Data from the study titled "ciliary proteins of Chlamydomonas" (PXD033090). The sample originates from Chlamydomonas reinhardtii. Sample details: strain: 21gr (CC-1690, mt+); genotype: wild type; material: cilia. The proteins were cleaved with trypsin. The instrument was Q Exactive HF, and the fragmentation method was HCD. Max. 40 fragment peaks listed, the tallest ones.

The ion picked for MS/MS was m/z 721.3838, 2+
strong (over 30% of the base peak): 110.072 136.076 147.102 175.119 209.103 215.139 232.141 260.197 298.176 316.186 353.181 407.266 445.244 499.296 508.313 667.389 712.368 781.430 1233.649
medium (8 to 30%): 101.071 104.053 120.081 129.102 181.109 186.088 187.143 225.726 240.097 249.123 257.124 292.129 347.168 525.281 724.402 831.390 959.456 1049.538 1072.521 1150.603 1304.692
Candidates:
1) HAAEQVLAVYANR - 90%
Molecular formula: C63H100N20O19; Backbone bonds with an ion: 3 of 12; Species: Chlamydomonas reinhardtii
Fragment ions:
  175.119 y1
  1233.649 y11
  1304.692 y12
  209.103 b2
  181.109 a2
  712.368 parent-H2O++
  101.071 Q immonium
  110.072 H immonium
  136.076 Y immonium